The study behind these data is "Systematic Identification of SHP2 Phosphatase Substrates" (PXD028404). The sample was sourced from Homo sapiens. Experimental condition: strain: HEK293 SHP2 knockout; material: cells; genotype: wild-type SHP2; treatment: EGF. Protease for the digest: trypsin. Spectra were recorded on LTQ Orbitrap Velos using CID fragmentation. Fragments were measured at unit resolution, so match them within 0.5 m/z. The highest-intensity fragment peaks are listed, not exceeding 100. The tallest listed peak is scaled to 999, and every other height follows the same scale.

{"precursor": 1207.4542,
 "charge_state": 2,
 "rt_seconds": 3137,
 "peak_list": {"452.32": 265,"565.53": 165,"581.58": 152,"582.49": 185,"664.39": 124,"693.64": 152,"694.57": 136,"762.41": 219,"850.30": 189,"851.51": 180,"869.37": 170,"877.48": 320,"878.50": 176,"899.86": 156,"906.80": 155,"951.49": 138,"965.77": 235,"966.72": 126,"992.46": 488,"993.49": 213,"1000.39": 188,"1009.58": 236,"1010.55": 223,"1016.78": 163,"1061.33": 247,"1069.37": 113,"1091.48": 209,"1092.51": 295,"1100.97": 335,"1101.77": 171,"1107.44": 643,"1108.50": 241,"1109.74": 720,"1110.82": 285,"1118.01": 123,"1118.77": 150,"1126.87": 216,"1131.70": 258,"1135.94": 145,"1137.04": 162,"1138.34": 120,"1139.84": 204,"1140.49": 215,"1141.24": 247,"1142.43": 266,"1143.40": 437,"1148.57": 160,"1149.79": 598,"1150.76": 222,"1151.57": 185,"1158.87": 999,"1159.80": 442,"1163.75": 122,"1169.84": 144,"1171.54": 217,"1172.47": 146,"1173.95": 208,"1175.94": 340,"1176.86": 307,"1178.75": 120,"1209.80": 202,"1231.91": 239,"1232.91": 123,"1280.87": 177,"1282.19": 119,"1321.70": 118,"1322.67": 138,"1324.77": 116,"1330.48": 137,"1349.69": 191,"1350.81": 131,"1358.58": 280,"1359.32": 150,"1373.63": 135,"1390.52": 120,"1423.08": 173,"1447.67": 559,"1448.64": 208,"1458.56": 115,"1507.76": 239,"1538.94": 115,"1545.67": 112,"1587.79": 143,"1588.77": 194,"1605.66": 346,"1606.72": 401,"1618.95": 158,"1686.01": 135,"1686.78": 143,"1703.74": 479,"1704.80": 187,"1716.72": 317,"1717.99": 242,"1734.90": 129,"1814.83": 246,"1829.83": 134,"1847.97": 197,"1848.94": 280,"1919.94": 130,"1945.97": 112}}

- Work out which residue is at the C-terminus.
  Residue: lysine (K).

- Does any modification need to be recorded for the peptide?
  Yes, namely phosphorylation on S11, oxidation on M17 and phosphorylation on S18.

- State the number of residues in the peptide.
  Residues: 22.

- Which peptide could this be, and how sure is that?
  NGILAIEGTGS[Phospho]DVDDDM[Oxidation]S[Phospho]GDEK
Confidence in the match: 95%

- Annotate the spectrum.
  1158.87 is precursor-H3PO4 2+, 1107.44 is y9, 1447.67 is y13-H3PO4, 992.46 is y8, 1703.74 is y15, 1606.72 is y15-H3PO4 M+1, 1605.66 is y15-H3PO4, 877.48 is y7, 452.32 is b5-NH3, 1009.58 is y9-H3PO4, 762.41 is y6, 993.49 is y8 M+1, 1448.64 is y13-H3PO4 M+1, 1209.80 is b13-H3PO4, 1704.80 is y15 M+1, 582.49 is b6, 878.50 is y7 M+1, 565.53 is b6-NH3, 693.64 is b7-H2O, 664.39 is y6-H3PO4, 1390.52 is y12-H3PO4, 1321.70 is y11, 1324.77 is b14-H3PO4, 1545.67 is y13, 1945.97 is y17

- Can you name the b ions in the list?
  b6.